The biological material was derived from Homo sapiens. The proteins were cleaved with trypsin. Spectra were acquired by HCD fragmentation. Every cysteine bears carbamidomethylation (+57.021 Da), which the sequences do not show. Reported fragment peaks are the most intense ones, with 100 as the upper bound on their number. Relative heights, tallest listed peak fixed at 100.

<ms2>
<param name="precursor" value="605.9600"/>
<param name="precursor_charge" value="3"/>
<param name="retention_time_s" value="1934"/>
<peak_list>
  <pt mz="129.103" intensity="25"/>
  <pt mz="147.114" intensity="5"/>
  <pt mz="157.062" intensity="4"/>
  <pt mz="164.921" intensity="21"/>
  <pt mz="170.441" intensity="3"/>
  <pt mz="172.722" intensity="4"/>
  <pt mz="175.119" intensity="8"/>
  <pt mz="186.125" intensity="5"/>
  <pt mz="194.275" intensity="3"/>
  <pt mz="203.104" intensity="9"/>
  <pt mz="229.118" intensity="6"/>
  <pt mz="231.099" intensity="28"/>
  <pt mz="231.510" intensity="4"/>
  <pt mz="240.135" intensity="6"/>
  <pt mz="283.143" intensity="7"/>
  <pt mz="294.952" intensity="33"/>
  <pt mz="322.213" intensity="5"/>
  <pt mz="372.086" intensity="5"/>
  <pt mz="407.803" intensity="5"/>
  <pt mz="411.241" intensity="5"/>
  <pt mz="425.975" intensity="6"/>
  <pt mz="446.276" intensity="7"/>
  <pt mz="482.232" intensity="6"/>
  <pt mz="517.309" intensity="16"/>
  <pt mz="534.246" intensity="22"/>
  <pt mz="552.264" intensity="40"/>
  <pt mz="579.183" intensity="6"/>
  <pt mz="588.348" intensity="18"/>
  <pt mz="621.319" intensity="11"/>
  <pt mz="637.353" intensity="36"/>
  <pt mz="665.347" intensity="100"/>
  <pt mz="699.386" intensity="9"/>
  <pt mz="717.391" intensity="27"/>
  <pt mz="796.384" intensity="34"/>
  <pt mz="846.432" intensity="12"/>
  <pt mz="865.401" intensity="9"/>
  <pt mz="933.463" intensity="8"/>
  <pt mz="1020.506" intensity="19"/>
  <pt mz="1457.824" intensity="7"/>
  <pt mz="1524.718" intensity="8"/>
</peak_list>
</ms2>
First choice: RMYTIMSSEEAANGKK
Chance of being right: 90%
Alternative assignments: -
Modified residues: none; Formula: C75H126N22O26S2; Mass error: -4.0 ppm; Species: Homo sapiens
Fragment matches:
| m/z | ion |
|---|---|
| 665.347 | b5 |
| 552.264 | b4 |
| 637.353 | a5 |
| 796.384 | b6 |
| 717.391 | y7 |
| 129.103 | y1-18 |
| 534.246 | b4-18 |
| 1020.506 | y10 |
| 588.348 | y6 |
| 517.309 | y5 |
| 846.432 | y8 |
| 699.386 | y7-18 |
| 865.401 | b7-18 |
| 933.463 | y9 |
| 446.276 | y4 |
| 147.114 | y1 |
| 186.125 | int(GK) |